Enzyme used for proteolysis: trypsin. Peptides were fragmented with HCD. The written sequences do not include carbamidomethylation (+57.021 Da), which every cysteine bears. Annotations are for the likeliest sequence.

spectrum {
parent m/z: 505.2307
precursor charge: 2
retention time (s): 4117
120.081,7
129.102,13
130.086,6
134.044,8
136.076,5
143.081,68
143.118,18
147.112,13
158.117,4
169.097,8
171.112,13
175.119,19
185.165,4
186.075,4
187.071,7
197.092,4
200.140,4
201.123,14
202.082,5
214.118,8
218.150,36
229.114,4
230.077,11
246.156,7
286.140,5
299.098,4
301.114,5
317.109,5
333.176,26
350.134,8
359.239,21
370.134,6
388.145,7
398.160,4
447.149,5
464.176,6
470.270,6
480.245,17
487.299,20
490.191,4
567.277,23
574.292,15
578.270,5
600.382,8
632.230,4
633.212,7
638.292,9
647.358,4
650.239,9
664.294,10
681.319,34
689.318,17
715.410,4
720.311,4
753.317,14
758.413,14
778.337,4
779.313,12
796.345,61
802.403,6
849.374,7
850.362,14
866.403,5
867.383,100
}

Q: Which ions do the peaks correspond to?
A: 867.383 y8, 143.081 b1, 796.345 y7, 218.150 y2, 681.319 y6, 333.176 y3, 567.277 y5, 480.245 y4, 201.123 y2-NH3, 850.362 y8-NH3, 129.102 y1-H2O, 147.112 y1, 779.313 y7-NH3, 230.077 internal DN, 664.294 y6-NH3, 350.134 internal SFD, 214.118 b2, 120.081 immonium F, 849.374 y8-H2O, 187.071 internal AD, 388.145 internal ADNS, 464.176 internal DNSF, 130.086 y1-NH3, 202.082 internal NS, 317.109 internal DNS, 301.114 internal ADN, 200.140 y2-H2O, 778.337 y7-H2O, 299.098 internal DNS-H2O

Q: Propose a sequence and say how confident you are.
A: (carb)-VADNSFDAK, near certain

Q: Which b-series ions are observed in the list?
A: b1 and b2.

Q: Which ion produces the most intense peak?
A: The identity of the m/z 867.383 peak is y8: the last 8 residues (ADNSFDAK), charge 1+.

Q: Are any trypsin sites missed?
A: Missed sites: 0.